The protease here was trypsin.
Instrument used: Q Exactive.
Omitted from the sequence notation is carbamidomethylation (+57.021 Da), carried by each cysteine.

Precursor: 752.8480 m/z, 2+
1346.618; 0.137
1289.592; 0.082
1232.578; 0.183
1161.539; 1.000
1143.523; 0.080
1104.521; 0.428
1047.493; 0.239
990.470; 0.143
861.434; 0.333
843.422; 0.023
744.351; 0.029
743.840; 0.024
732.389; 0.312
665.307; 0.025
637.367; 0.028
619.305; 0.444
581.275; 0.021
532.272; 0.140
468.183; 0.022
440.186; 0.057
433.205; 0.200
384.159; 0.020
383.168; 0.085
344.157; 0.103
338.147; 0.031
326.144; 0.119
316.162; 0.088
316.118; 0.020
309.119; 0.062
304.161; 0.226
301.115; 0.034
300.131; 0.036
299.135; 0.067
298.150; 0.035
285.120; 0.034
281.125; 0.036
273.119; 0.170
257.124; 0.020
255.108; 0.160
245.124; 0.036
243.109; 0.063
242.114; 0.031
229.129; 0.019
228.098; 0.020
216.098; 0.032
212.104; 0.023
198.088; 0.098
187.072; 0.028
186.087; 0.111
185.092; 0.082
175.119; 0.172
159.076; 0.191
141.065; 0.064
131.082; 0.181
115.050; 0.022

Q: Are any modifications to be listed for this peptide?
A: Nope.

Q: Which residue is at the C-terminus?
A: Arginine, R.

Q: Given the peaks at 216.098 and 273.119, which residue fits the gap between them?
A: The spacing of 57.021 matches glycine (G), whose residue mass is 57.021.

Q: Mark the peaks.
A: 175.119 [y(1)], 304.161 [y(2)], 433.205 [y(3)], 532.272 [y(4)], 619.305 [y(5)], 732.389 [y(6)], 861.434 [y(7)], 990.470 [y(8)], 1047.493 [y(9)], 1104.521 [y(10)], 1161.539 [y(11)], 581.275 [y(11)(2+)], 1232.578 [y(12)], 1289.592 [y(13)], 1346.618 [y(14)], 159.076 [b(2)], 216.098 [b(3)], 273.119 [b(4)], 344.157 [b(5)], 843.422 [y(7)-18], 1143.523 [y(11)-18], 665.307 [y(14)-17(2+)], 141.065 [b(2)-18], 198.088 [b(3)-18], 255.108 [b(4)-18], 326.144 [b(5)-18], 383.168 [b(6)-18], 440.186 [b(7)-18], 131.082 [a(2)], 245.124 [a(4)], 316.162 [a(5)], 743.840 [precursor-18(2+)], 115.050 [internal GG], 186.087 [internal AGG], 187.072 [internal GE], 243.109 [internal GGAG], 257.124 [internal AGGA], 301.115 [internal GGGE]

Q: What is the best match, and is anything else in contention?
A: SAGGAGGGEELSVEER
Chance of being right: 0.99